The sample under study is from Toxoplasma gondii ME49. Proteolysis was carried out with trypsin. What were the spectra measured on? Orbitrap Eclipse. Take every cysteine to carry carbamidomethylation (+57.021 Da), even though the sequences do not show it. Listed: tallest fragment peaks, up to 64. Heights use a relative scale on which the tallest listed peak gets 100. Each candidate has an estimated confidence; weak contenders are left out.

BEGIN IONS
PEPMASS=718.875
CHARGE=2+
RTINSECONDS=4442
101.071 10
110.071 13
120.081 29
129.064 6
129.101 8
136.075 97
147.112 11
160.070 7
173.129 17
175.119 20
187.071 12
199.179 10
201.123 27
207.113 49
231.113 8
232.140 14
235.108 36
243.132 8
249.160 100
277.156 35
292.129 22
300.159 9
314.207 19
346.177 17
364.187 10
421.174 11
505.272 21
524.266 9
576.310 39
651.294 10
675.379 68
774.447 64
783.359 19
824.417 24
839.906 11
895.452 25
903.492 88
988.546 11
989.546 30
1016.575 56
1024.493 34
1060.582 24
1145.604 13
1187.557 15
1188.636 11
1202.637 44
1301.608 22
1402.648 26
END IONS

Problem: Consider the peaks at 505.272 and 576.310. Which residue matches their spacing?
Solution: Between the peaks lies a gap of 71.038, matching alanine (A), for which the residue mass is 71.037.

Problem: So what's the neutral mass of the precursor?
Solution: M = (m/z − 1.00728) × 2 = 1435.735 Da.

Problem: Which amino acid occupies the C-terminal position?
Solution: Arginine [R].

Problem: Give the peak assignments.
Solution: y(1)+ (175.119); y(5)+ (505.272); y(6)+ (576.310); y(7)+ (675.379); y(8)+ (774.447); y(9)+ (903.492); y(10)+ (1016.575); y(12)+ (1202.637); b(2)+ (235.108); b(3)+ (292.129); b(4)+ (421.174); a(2)+ (207.113); int GE (187.071); int EL (243.132); F immonium (120.081)

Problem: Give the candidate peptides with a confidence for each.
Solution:
  SFGELEVVATSAAR: 99%

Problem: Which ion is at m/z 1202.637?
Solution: m/z 1202.637 corresponds to y(12)+, i.e. the last 12 residues (GELEVVATSAAR), charge 1+.

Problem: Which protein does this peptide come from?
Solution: Transcription initiation factor TFIID complex subunit TAF6 (TAF6, S8GV22), residues 591 to 604.